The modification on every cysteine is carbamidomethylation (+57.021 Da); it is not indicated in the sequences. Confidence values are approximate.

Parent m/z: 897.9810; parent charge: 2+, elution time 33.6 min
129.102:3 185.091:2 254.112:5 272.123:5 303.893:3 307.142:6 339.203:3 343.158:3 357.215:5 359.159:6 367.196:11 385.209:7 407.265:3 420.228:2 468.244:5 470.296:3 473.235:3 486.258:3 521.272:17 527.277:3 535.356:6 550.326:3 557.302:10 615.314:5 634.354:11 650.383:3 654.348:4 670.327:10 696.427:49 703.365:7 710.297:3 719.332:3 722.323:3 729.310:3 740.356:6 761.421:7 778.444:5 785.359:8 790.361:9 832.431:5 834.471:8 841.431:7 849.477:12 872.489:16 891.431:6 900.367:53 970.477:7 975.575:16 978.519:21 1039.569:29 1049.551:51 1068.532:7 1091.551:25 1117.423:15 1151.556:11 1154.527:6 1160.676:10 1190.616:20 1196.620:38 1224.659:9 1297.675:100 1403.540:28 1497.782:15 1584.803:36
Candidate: IPSSITFAEAQDKFIK
Probability: 99%
Elemental formula: C83H131N19O25; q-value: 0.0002; Measured neutral mass: 1793.947 Da; Order not fixed by the main ion series: F14-K16
Annotated peaks:
| m/z | ion |
|---|---|
| 1297.675 | y11 |
| 1049.551 | y9 |
| 1196.620 | y10 |
| 1584.803 | y14 |
| 978.519 | y8 |
| 1497.782 | y13 |
| 849.477 | y7 |
| 367.196 | b4-H2O |
| 385.209 | b4 |
| 841.431 | y15(2+) |
| 761.421 | y6-NH3 |
| 535.356 | y4 |
| 832.431 | y15-H2O(2+) |
| 778.444 | y6 |
| 272.123 | PSS internal |
| 254.112 | PSS-H2O internal |
| 650.383 | y5 |
| 129.102 | y1-H2O |
| 407.265 | y3 |
| 185.091 | PS internal |

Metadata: The sample was sourced from Polytomella sp. SAG 198.80. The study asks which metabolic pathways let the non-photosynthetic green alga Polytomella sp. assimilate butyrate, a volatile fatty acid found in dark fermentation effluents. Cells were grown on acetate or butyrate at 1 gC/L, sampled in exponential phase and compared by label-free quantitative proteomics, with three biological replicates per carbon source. Recorded for this sample: strain: SAG 198.80; material: cells; medium: HBP medium with butyrate (1 gC/L); time: exponential growth phase. Proteolysis was carried out with trypsin. Acquired on Q Exactive HF.